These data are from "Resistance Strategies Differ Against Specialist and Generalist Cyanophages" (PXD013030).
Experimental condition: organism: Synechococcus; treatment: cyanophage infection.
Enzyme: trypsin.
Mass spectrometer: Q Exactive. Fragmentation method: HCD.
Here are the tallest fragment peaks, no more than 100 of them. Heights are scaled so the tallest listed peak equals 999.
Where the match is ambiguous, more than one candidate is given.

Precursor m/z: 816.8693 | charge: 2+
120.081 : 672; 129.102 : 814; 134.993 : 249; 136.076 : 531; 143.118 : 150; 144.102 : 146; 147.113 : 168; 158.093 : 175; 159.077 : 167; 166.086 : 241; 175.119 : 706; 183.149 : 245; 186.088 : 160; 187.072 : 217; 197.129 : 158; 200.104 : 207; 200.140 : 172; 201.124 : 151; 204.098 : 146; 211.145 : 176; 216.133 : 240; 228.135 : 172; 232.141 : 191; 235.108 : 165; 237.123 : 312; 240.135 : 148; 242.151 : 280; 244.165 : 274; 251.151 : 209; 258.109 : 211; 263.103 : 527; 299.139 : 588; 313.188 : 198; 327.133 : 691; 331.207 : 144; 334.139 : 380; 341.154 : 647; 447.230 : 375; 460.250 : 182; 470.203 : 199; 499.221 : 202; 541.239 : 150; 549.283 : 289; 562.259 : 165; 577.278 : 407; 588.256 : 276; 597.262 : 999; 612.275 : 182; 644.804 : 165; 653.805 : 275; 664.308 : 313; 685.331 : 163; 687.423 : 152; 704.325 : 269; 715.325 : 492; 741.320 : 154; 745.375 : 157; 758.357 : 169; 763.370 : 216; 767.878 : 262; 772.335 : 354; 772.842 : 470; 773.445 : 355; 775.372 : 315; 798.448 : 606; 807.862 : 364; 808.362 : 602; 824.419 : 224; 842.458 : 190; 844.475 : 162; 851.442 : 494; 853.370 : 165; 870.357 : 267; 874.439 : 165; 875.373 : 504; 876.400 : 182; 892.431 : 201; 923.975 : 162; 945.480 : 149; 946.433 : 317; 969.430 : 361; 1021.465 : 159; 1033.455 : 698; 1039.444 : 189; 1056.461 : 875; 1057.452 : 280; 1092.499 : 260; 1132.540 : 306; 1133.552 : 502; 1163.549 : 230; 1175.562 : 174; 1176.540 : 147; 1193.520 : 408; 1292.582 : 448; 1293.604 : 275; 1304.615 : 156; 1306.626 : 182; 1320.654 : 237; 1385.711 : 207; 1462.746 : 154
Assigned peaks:
- 204.098: y2+
- 341.154: y3+
- 470.203: y4+
- 541.239: y5+
- 612.275: y6+
- 741.320: y7+
- 870.357: y8+
- 969.430: y9+
- 1056.461: y10+
- 1193.520: y11+
- 597.262: y11++
- 1306.626: y12+
- 653.805: y12++
- 327.133: b2+
- 577.278: b4+
- 664.308: b5+
- 763.370: b6+
- 892.431: b7+
- 1021.465: b8+
- 1092.499: b9+
- 1163.549: b10+
- 1292.582: b11+
- 715.325: b12++
- 772.335: b13++
- 186.088: y2-H2O+
- 187.072: y2-NH3+
- 1039.444: y10-NH3+
- 588.256: y11-H2O++
- 644.804: y12-H2O++
- 745.375: b6-H2O+
- 299.139: a2+
- 549.283: a4+
- 807.862: precursor-H2O++
- 808.362: precursor-NH3++
- 136.076: imm. Y
- 772.842: b13++ iso1
ID: YYLHSVEEAAEHNA
Probability: 99%
PTMs: none
Molecular formula: C72H101N19O25
Explained intensity: 42%
Backbone bonds with an ion: 12 of 13
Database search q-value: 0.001
Observed mass: 1631.724 Da
Stretches of unproven order: none